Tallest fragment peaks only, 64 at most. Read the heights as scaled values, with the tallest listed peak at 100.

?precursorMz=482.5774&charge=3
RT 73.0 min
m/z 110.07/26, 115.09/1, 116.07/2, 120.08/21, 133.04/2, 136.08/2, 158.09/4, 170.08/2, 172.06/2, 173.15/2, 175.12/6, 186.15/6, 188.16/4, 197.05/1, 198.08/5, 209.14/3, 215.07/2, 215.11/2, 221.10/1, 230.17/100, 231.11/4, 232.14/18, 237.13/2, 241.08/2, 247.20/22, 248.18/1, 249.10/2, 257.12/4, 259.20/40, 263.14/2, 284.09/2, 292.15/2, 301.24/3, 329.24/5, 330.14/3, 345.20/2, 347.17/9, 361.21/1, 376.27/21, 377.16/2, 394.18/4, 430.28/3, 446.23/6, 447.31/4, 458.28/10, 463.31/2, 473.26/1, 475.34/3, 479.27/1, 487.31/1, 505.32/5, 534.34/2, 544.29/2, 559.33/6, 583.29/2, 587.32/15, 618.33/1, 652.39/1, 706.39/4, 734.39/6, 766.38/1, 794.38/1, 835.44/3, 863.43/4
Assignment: [TMT6plex]-VQ[Deamidated]EFEHVN[Deamidated]GR (99%)
Monoisotopic mass: 1444.7149 Da; Error: -3.2 ppm; Matched intensity: 60%; Bonds covered: 9 of 9; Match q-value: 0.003; From protein: Chromodomain-helicase-DNA-binding protein 4 (CHD4, Q14839); Position in protein: 1506-1515; Species: Homo sapiens; Neutral mass: 1444.710 Da
Fragment assignments:
m/z 110.07/26 [imm H], 115.09/1 [?], 116.07/2 [?], 120.08/21 [imm F], 133.04/2 [?], 136.08/2 [?], 158.09/4 [y1-17], 170.08/2 [?], 172.06/2 [?], 173.15/2 [?], 175.12/6 [y1], 186.15/6 [?], 188.16/4 [?], 197.05/1 [?], 198.08/5 [?], 209.14/3 [?], 215.07/2 [?], 215.11/2 [y2-17], 221.10/1 [?], 230.17/100 [whole tag], 231.11/4 [?], 232.14/18 [y2], 237.13/2 [?], 241.08/2 [?], 247.20/22 [?], 248.18/1 [?], 249.10/2 [?], 257.12/4 [?], 259.20/40 [?], 263.14/2 [?], 284.09/2 [?], 292.15/2 [y5(2+)], 301.24/3 [a1], 329.24/5 [b1], 330.14/3 [y3-17], 345.20/2 [?], 347.17/9 [y3], 361.21/1 [?], 376.27/21 [?], 377.16/2 [?], 394.18/4 [?], 430.28/3 [a2], 446.23/6 [y4], 447.31/4 [?], 458.28/10 [b2], 463.31/2 [?], 473.26/1 [?], 475.34/3 [?], 479.27/1 [?], 487.31/1 [?], 505.32/5 [?], 534.34/2 [?], 544.29/2 [?], 559.33/6 [a3], 583.29/2 [y5], 587.32/15 [b3], 618.33/1 [?], 652.39/1 [?], 706.39/4 [a4], 734.39/6 [b4], 766.38/1 [?], 794.38/1 [?], 835.44/3 [a5], 863.43/4 [b5]

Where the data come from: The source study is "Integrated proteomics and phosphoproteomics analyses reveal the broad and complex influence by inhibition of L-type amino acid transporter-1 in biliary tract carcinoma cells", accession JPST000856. The origin of the sample is Homo sapiens. Sample details: strain: HuCCT1; material: biliary tract cancer cells; extract: whole proteome. Digest: trypsin. Data acquired on Q Exactive.